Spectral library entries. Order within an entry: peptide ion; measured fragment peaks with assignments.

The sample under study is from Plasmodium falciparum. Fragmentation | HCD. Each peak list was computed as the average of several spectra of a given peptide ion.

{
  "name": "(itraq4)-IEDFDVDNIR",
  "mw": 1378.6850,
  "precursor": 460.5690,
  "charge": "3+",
  "peaks": [[102.056, 4, "imm E"], [110.072, 4], [129.103, 3], [136.077, 7], [141.103, 4], [143.104, 3], [143.110, 3], [145.109, 52, "whole tag"], [156.114, 4], [158.093, 7, "y1-NH3"], [159.092, 5], [169.098, 4], [175.120, 36, "y1"], [183.114, 2], [187.109, 14, "int DV-CO"], [200.141, 10, "int NI-CO"], [212.068, 2], [215.104, 6, "int DV"], [215.141, 8], [228.136, 4, "int NI"], [228.184, 2], [230.079, 17, "int DN"], [230.200, 18, "a1"], [233.167, 5], [235.109, 3, "int DF-CO"], [258.195, 29, "b1"], [261.162, 8], [263.105, 5, "int DF"], [271.178, 10, "y2-NH3"], [280.131, 2], [288.205, 13, "y2"], [291.217, 51], [298.142, 3], [329.149, 4, "int VDN"], [334.142, 2], [335.137, 2], [359.244, 3, "a2"], [368.195, 3], [371.280, 3], [374.246, 3], [385.222, 10, "y3-NH3"], [387.239, 13, "b2"], [402.249, 53, "y3"], [404.302, 30], [405.265, 7], [438.287, 11], [484.257, 4, "b3-H2O"], [490.355, 3], [499.267, 3, "y4-H2O"], [500.252, 9, "y4-NH3"], [501.263, 3, "y4-NH3 M+1"], [502.267, 100, "b3"], [517.277, 79, "y4"], [517.387, 14], [518.350, 6], [551.372, 6], [575.248, 3], [616.346, 25, "y5"], [621.341, 7, "a4"], [649.337, 13, "b4"], [664.457, 30], [731.374, 8, "y6"], [764.364, 32, "b5"], [777.542, 29]]
}
Match probability: 0.99

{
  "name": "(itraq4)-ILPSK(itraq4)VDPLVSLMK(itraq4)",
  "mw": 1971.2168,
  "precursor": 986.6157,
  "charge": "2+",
  "peaks": [[110.071, 12], [127.050, 5], [127.086, 5], [129.066, 6], [129.102, 10], [132.080, 4], [136.076, 25], [141.102, 5], [145.109, 43, "whole tag"], [158.092, 8], [163.119, 6], [167.081, 5, "int PS-H2O"], [169.097, 4], [175.119, 16], [183.112, 5, "int SL-H2O"], [183.149, 11, "int LP-CO"], [185.092, 5, "int PS"], [197.128, 10], [199.107, 6], [201.123, 6, "int SL"], [211.144, 9, "int LP"], [212.103, 10], [213.087, 7, "int DP"], [215.138, 5], [228.182, 10], [240.097, 5], [246.193, 7], [258.193, 8, "b1"], [274.188, 22, "y1-NH3"], [291.215, 97, "y1"], [301.198, 7], [311.171, 6], [348.236, 5], [388.232, 7], [388.267, 14], [392.263, 4], [402.246, 10], [404.299, 10], [414.284, 5], [422.255, 67, "y2"], [438.283, 6], [439.280, 10], [487.299, 7, "int K(itraq4)VD"], [521.331, 28, "b7(2+)"], [528.363, 8], [535.340, 32, "y3"], [556.358, 24, "int PSK(itraq4)V"], [602.367, 14], [604.356, 10, "y4-H2O"], [622.372, 70, "y4"], [626.399, 10, "b9(2+)"], [630.323, 6], [653.373, 7], [671.384, 100, "int PSK(itraq4)VD"], [710.445, 9, "b11-H2O(2+)"], [721.441, 17, "y5"], [784.469, 14], [801.482, 62, "y12(2+)"], [827.559, 14, "b5"], [858.022, 16, "y13(2+)"], [881.524, 7], [926.630, 12, "b6"], [931.576, 84, "y7"], [1041.655, 32, "b7"]]
}
Match probability: 0.99

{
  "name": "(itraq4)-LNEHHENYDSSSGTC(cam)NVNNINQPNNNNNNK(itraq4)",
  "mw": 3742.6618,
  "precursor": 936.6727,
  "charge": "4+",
  "peaks": [[110.072, 45, "imm H"], [129.103, 21], [136.062, 25], [136.076, 23, "imm Y"], [145.108, 33, "whole tag"], [152.057, 20], [175.120, 21], [184.072, 28], [200.140, 22, "int NI-CO"], [212.067, 32], [212.103, 16, "int PN"], [226.083, 18], [228.135, 23, "int NI"], [228.183, 17], [229.094, 59, "int NN"], [230.078, 27], [243.110, 19, "int NQ"], [259.154, 18], [275.082, 22, "int C(cam)N"], [291.216, 100, "y1"], [342.178, 19, "int NNI"], [388.232, 20, "y2-NH3"], [405.259, 71, "y2"], [452.725, 25, "b6(2+)"], [501.280, 48, "b3"], [509.746, 37, "b7(2+)"], [519.302, 52, "y3"], [528.254, 16, "y8-NH3(2+)"], [528.749, 20, "y8-NH3(2+) M+1"], [536.767, 35, "y8(2+)"], [537.264, 58], [577.280, 19], [591.279, 25, "b8(2+)"], [610.344, 29, "a4"], [633.345, 36, "y4"], [634.333, 28], [638.340, 67, "b4"], [648.792, 74, "b9(2+)"], [683.301, 18, "b10-H2O(2+)"], [692.307, 20, "b10(2+)"], [717.814, 19], [726.819, 20, "b11-H2O(2+)"], [747.393, 32, "y5"], [748.379, 24], [761.328, 20], [770.334, 17, "b12-H2O(2+)"], [775.398, 28, "b5"], [798.845, 20, "b13-H2O(2+)"], [807.851, 20, "b13(2+)"], [849.370, 38, "b14-H2O(2+)"], [858.375, 17, "b14(2+)"], [861.430, 22, "y6"], [862.423, 24, "y6 M+1"], [904.443, 26, "b6"], [938.388, 16, "b15(2+)"], [976.463, 21], [986.903, 18, "b16-NH3(2+)"], [995.412, 50, "b16(2+)"], [1044.945, 19, "b17(2+)"], [1055.503, 38, "y8-NH3"], [1072.529, 84, "y8"], [1159.489, 23], [1296.579, 23, "b9"], [1297.587, 25, "b9 M+1"]]
}
Match probability: 0.99

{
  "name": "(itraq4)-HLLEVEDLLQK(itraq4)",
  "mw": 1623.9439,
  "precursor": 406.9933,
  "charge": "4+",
  "peaks": [[136.076, 2], [145.108, 15, "whole tag"], [155.082, 2], [166.086, 2], [175.119, 2], [179.065, 8], [181.061, 3], [181.069, 5], [182.072, 5], [183.113, 10], [199.072, 5], [199.181, 3, "int LL-CO"], [201.123, 14, "int EV-CO"], [201.135, 7], [210.140, 2, "y2(2+)"], [211.108, 5, "int EV-H2O"], [215.139, 3, "int LE-CO"], [227.066, 13, "int ED-H2O"], [227.176, 2, "int LL"], [228.182, 7], [229.118, 11, "int EV"], [240.675, 11], [243.134, 4, "int LE"], [245.077, 12, "int ED"], [246.193, 6], [254.173, 4, "a1"], [254.672, 6, "b3(2+)"], [282.169, 32, "b1"], [289.213, 3], [291.215, 71, "y1"], [294.145, 3], [301.199, 5], [305.196, 6], [319.193, 24, "b4(2+)"], [340.151, 2], [344.146, 10, "int VED"], [345.725, 5], [354.730, 3], [367.258, 3, "a2"], [368.728, 8, "b5(2+)"], [372.236, 2], [384.236, 4], [393.250, 2], [395.253, 45, "b2"], [400.242, 5], [401.264, 34, "y2-H2O"], [402.247, 100, "y2-NH3"], [417.271, 2], [419.274, 42, "y2"], [433.249, 5, "b6(2+)"], [480.342, 8, "a3"], [490.763, 24, "b7(2+)"], [497.320, 4], [506.333, 2], [508.337, 33, "b3"], [516.264, 3], [532.358, 11, "y3"], [609.385, 8, "a4"], [635.377, 5], [637.380, 84, "b4"], [708.454, 3, "a5"], [736.448, 19, "b5"], [865.491, 5, "b6"], [980.518, 26, "b7"]]
}
Match probability: 0.99

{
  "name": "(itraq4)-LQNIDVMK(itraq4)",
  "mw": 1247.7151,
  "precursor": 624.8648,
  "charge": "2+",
  "peaks": [[110.071, 12], [129.102, 14], [136.075, 10], [145.109, 26, "whole tag"], [175.118, 6], [183.149, 6], [239.113, 6], [246.193, 8], [291.215, 100, "y1"], [303.177, 6], [348.237, 6], [362.252, 7], [378.248, 22], [403.206, 26], [404.299, 15], [422.255, 72, "y2"], [458.266, 7], [472.300, 7, "a3"], [477.292, 8], [479.297, 20], [487.301, 9], [488.296, 20], [491.330, 6], [500.295, 56, "b3"], [501.286, 8], [510.229, 7], [516.291, 22], [517.384, 6], [521.323, 85, "y3"], [522.281, 6], [541.310, 12], [561.306, 13], [585.383, 18, "a4"], [586.656, 6], [592.380, 36], [602.872, 6], [603.374, 6], [603.879, 11], [606.345, 5], [607.355, 21], [612.381, 8], [613.379, 35, "b4"], [615.855, 14, "precursor-H2O(2+)"], [616.351, 41, "precursor-NH3(2+)"], [635.360, 6], [636.351, 77, "y4"], [663.360, 14], [678.839, 7], [691.446, 11], [716.390, 6], [728.406, 50, "b5"], [749.432, 16, "y5"], [776.447, 9], [792.500, 6], [793.370, 6], [794.377, 7], [827.478, 12, "b6"], [863.476, 32, "y6"], [879.530, 14], [958.513, 5, "b7"], [974.518, 14], [991.531, 16, "y7"], [1104.618, 17], [1126.690, 6]]
}
Match probability: 0.99